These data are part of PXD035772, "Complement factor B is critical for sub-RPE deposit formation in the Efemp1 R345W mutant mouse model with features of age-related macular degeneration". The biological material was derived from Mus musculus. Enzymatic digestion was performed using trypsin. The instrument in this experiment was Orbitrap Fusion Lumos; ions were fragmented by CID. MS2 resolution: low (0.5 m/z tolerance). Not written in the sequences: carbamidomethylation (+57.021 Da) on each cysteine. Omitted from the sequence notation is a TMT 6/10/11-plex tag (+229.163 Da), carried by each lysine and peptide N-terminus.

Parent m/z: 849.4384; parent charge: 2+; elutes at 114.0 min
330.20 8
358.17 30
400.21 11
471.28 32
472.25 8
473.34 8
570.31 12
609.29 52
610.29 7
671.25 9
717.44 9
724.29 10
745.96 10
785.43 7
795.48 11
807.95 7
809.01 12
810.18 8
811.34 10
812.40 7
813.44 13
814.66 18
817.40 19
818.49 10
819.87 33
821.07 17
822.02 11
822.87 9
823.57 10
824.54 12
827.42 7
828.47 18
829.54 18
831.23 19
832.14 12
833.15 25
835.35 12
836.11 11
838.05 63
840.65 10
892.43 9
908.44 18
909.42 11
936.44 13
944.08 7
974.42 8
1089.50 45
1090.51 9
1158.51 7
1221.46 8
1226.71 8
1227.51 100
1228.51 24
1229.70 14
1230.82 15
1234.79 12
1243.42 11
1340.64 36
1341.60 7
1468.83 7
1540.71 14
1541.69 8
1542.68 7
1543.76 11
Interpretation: QLPYNEDSYLAR
Match confidence: highly likely, 90%
Alternative assignments: none
PTMs: only the fixed ones
Chemical formula: C73[13C]4H117N18[15N]O24
Matched intensity: 45%
Species: Mus musculus
Stretches of unproven order: P3-E6, S8-R12
Peak labels: 330.20 a1, 358.17 b1, 471.28 b2, 472.25 b2 13C, 609.29 y5, 610.29 y5 13C, 671.25 y11(2+), 724.29 y6, 817.40 a5, 827.42 b5-H2O, 828.47 b5-NH3, 835.35 y7-H2O, 840.65 precursor-H2O(2+), 974.42 b6, 1089.50 b7, 1090.51 b7 13C, 1158.51 b8-H2O, 1227.51 y10, 1228.51 y10 13C, 1340.64 y11, 1341.60 y11 13C